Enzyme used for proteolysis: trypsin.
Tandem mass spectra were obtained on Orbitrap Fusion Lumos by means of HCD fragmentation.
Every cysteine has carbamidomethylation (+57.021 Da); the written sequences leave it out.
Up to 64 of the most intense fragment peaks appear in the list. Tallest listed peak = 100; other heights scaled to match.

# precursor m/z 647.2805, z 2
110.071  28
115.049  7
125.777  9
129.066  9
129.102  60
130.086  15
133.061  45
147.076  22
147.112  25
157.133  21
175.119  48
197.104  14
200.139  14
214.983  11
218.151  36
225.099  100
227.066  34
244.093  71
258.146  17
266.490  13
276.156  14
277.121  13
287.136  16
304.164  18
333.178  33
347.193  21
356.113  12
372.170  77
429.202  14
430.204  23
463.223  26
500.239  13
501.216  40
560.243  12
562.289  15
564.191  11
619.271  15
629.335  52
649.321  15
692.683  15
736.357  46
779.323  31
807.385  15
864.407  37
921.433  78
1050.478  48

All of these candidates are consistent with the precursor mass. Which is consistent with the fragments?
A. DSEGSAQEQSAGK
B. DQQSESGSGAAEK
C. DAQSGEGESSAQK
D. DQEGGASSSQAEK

D, namely DQEGGASSSQAEK. Tally of matched b and y ions: 1 for A, 6 for B, 2 for C and 11 for D.

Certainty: near certain, 99%
Fragment annotation:
  129.102 y1-H2O
  130.086 y1-NH3
  147.112 y1
  227.066 b2-NH3
  244.093 b2
  258.146 y2-H2O
  276.156 y2
  287.136 internal-SQA
  347.193 y3
  356.113 b3-NH3
  562.289 y5
  649.321 y6
  736.357 y7
  807.385 y8
  864.407 y9
  921.433 y10
  1050.478 y11